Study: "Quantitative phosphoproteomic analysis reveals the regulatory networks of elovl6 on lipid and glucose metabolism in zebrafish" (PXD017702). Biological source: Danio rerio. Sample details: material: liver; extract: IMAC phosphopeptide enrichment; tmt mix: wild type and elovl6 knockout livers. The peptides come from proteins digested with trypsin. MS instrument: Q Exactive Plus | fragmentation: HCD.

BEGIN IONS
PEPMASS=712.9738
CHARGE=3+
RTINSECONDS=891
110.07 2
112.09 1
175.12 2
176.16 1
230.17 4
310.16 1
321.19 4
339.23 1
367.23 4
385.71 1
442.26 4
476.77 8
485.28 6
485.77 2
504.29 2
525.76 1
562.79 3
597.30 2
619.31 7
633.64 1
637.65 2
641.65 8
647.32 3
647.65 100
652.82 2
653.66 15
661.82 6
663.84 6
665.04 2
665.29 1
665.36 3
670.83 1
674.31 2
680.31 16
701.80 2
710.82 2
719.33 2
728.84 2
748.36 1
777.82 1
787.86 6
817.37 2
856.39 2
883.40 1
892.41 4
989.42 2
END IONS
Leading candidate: (+229.16)-HHDES(+79.97)GDS(+79.97)LERPVGGR
Estimated confidence: 99%
Other contenders: nothing close
Chemical formula: C78[13C]4H132N27[15N]O35P2
Calculated monoisotopic mass: 2135.8990 Da
Intensity explained: 30%
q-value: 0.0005
Protein: Inactive tyrosine-protein kinase PEAK1 (peak1, A0ACD6B757)
Residues: 1203-1218
Protein's organism: Danio rerio
Observed mass: 2135.900 Da
Residues whose order the peaks leave open: S5-D7, P12-G15
Peak annotations:
y1+	175.12
y5+	485.28
y6++	321.19
y7++	385.71
y8++	442.26
y9++	525.76
b1+	367.23
b2+	504.29
b3+	619.31
b3++	310.16
b4+	748.36
y9-H3PO4++	476.77
y11-H3PO4++	562.79
b5-H3PO4+	817.37
b7-H3PO4+	989.42
b11-H3PO4++	777.82
a1+	339.23
p-H3PO4+++	680.31
Imm-H	110.07
Imm-R-NH3	112.09
intact tag	230.17